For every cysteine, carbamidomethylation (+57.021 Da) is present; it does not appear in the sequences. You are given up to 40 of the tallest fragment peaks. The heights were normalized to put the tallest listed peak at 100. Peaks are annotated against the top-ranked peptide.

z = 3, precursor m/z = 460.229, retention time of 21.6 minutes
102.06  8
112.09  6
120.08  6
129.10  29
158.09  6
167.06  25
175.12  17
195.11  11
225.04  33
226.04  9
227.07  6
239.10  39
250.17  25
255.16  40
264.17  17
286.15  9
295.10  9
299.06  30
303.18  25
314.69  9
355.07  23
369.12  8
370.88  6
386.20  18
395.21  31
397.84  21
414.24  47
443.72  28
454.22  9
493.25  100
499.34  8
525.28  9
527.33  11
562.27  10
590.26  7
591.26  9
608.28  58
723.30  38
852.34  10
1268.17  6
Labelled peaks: 102.06 E immonium, 112.09 R-NH3 immonium, 120.08 F immonium, 158.09 y1-NH3, 175.12 y1, 255.16 b4-H2O++, 264.17 b4++, 286.15 b2, 386.20 b6++, 414.24 b3, 443.72 b7++, 454.22 parent-H2O+++, 493.25 y4, 499.34 a4, 527.33 b4, 591.26 y5-NH3, 608.28 y5, 723.30 y6, 852.34 y7
Leading candidate: REKIEDN[Deamidated]GNFR (high)
Mods: deamidation on N7 | Chemical formula: C57H91N19O21 | Matched intensity: 55% | Bond coverage: 7 of 10 | Neutral mass: 1377.665 Da | Residues the ladder does not order: R1-E2, G8-F10

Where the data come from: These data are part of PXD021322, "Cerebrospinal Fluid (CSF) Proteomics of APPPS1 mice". This one is from Mus musculus. Recorded for this sample: material: cerebrospinal fluid; time: adult. The protease here was trypsin. The spectra come from Q Exactive, and fragmentation was by HCD.